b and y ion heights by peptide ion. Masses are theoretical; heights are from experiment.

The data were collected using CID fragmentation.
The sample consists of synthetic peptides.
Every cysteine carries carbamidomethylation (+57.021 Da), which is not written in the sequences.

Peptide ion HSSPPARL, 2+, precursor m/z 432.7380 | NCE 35
	225.0982|62% (b2)
	312.1302|15% (b3)
	367.1906|31% (b7++)
	409.1830|8% (b4)
	553.3456|69% (y5)
	640.3777|100% (y6)
	727.4097|54% (y7)

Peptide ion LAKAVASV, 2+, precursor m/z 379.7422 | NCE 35
	118.0863|20% (y1)
	185.1284|45% (b2)
	205.1183|42% (y2)
	242.1681|3% (b5++)
	276.1554|28% (y3)
	277.6867|1% (b6++)
	313.2234|6% (b3)
	321.2027|23% (b7++)
	323.2001|50% (y7++)
	384.2605|1% (b4)
	446.2609|15% (y5)
	483.3289|52% (b5)
	554.3661|60% (b6)
	574.3559|100% (y6)
	641.3981|85% (b7)
	645.3930|22% (y7)

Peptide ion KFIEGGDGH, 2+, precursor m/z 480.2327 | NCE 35
	156.0768|10% (y1)
	213.0982|40% (y2)
	259.6523|13% (b4++)
	276.1707|14% (b2)
	316.6738|2% (b6++)
	328.1252|3% (y3)
	342.6510|3% (y7++)
	385.1466|5% (y4)
	389.2547|13% (b3)
	402.6980|2% (b8++)
	416.1852|3% (y8++)
	442.1681|46% (y5)
	518.2973|8% (b4)
	571.2107|35% (y6)
	575.3188|2% (b5)
	632.3402|2% (b6)
	684.2947|86% (y7)
	747.3672|52% (b7)
	804.3887|14% (b8)
	831.3632|100% (y8)

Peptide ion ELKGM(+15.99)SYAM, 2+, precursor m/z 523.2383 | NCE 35
	150.0583|27% (y1)
	221.0954|92% (y2)
	243.1339|12% (b2)
	288.1465|12% (b5++)
	371.2289|4% (b3)
	384.1588|27% (y3)
	402.1750|8% (y7++)
	413.1942|8% (b7++)
	428.2504|8% (b4)
	448.7128|100% (b8++)
	458.7170|19% (y8++)
	471.1908|27% (y4)
	575.2858|19% (b5)
	618.2262|8% (y5)
	662.3178|8% (b6)
	675.2477|15% (y6)
	803.3427|27% (y7)
	825.3811|46% (b7)
	896.4182|65% (b8)

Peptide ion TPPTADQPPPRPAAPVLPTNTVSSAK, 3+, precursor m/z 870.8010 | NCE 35
	353.6901|2% (y7++)
	397.2082|1% (b4)
	468.2453|3% (b5)
	509.2824|2% (y10++)
	579.7988|2% (b11++)
	583.2722|7% (b6)
	592.3301|2% (y6)
	607.3430|4% (y12++)
	628.3251|1% (b12++)
	699.3622|8% (b14++)
	706.3730|2% (y7)
	711.3308|14% (b7)
	726.9065|2% (y15++)
	747.8886|2% (b15++)
	797.4229|3% (b16++)
	804.9570|37% (y16++)
	807.4207|3% (y8)
	808.3835|6% (b8)
	853.9648|21% (b17++)
	902.4912|17% (b18++)
	904.4734|15% (y9)
	905.4363|4% (b9)
	950.5362|72% (y19++)
	953.0151|2% (b19++)
	1014.5655|25% (y20++)
	1017.5575|4% (y10)
	1072.0790|19% (y21++)
	1107.5975|10% (y22++)
	1110.0946|1% (b22++)
	1158.5902|11% (b11)
	1206.6477|100% (y24++)
	1213.6787|7% (y12)
	1284.7158|1% (y13)
	1397.7172|3% (b14)
	1452.8057|2% (y15)

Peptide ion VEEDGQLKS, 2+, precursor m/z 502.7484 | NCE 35
	229.1183|53% (b2)
	234.1448|13% (y2)
	347.2289|7% (y3)
	358.1609|10% (b3)
	450.2271|29% (b8++)
	453.2142|3% (y8++)
	473.1878|11% (b4)
	475.2875|2% (y4)
	532.3090|8% (y5)
	647.3359|23% (y6)
	658.2679|8% (b6)
	771.3519|42% (b7)
	776.3785|100% (y7)
	899.4469|5% (b8)
	905.4211|10% (y8)

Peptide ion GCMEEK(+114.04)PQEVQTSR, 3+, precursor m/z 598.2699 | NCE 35
	218.0594|15% (b2)
	246.1323|1% (y4++)
	262.1510|5% (y2)
	295.6665|3% (y5++)
	349.0999|6% (b3)
	363.1987|15% (y3)
	425.1651|3% (b6++)
	472.7434|100% (y8++)
	473.6915|43% (b7++)
	478.1425|10% (b4)
	491.2572|47% (y4)
	537.7208|11% (b8++)
	590.3256|20% (y5)
	607.1851|7% (b5)
	651.7763|17% (b10++)
	658.3337|28% (y10++)
	715.8056|8% (b11++)
	719.3682|19% (y6)
	722.8550|42% (y11++)
	766.3294|5% (b12++)
	788.3752|88% (y12++)
	809.8455|1% (b13++)
	847.4268|6% (y7)
	849.3229|52% (b6)
	944.4796|11% (y8)
	946.3757|2% (b7)
	1074.4343|2% (b8)
	1203.4769|2% (b9)

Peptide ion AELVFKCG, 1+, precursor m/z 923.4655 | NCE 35
	314.1711|18% (b3)
	364.1649|21% (y3)
	413.2395|23% (b4)
	511.2333|44% (y4)
	560.3079|45% (b5)
	610.3018|11% (y5)
	688.4028|11% (b6)
	723.3858|32% (y6)
	848.4335|100% (b7)
	852.4284|1% (y7)

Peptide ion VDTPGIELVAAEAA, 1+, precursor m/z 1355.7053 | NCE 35
	712.3512|1% (b7)
	825.4352|5% (b8)
	924.5037|15% (b9)
	995.5408|10% (b10)
	1040.5623|7% (y11)
	1066.5779|2% (b11)
	1141.6100|3% (y12)
	1195.6205|60% (b12)
	1266.6576|100% (b13)

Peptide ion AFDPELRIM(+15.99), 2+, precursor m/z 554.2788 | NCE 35
	166.0532|2% (y1)
	219.1128|20% (b2)
	279.1373|7% (y2)
	334.1397|50% (b3)
	387.7126|76% (y6++)
	431.1925|1% (b4)
	435.2384|16% (y3)
	445.2260|74% (y7++)
	471.7558|1% (b8++)
	518.7603|4% (y8++)
	548.3225|7% (y4)
	673.3192|10% (b6)
	677.3651|5% (y5)
	774.4178|100% (y6)
	829.4203|8% (b7)
	889.4448|44% (y7)
	942.5043|9% (b8)

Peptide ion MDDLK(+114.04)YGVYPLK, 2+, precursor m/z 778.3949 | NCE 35
	247.0747|2% (b2)
	260.1969|2% (y2)
	357.2496|43% (y3)
	362.1017|17% (b3)
	475.1857|7% (b4)
	518.7421|1% (b8++)
	520.3130|50% (y4)
	541.3057|8% (y8++)
	597.8477|16% (y9++)
	619.3813|6% (y5)
	655.3611|15% (y10++)
	676.4028|54% (y6)
	705.3421|2% (b11++)
	712.8746|8% (y11++)
	717.3236|37% (b5)
	839.4662|100% (y7)
	880.3869|24% (b6)
	937.4084|4% (b7)
	1036.4768|38% (b8)
	1081.6040|33% (y8)
	1194.6881|5% (y9)
	1199.5402|48% (b9)
	1296.5929|2% (b10)
	1309.7151|3% (y10)
	1409.6770|10% (b11)
	1424.7421|1% (y11)

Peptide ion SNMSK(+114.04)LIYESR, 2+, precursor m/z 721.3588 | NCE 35
	262.1510|18% (y2)
	333.1227|4% (b3)
	391.1936|24% (y3)
	420.1548|2% (b4)
	511.7851|2% (y7++)
	554.2569|100% (y4)
	555.3011|24% (y8++)
	620.8214|34% (y9++)
	662.2927|14% (b5)
	667.3409|44% (y5)
	677.8428|4% (y10++)
	775.3767|16% (b6)
	780.4250|48% (y6)
	888.4608|51% (b7)
	1022.5629|14% (y7)
	1051.5240|17% (b8)
	1109.5950|21% (y8)
	1180.5667|13% (b9)
	1240.6354|4% (y9)
	1267.5988|3% (b10)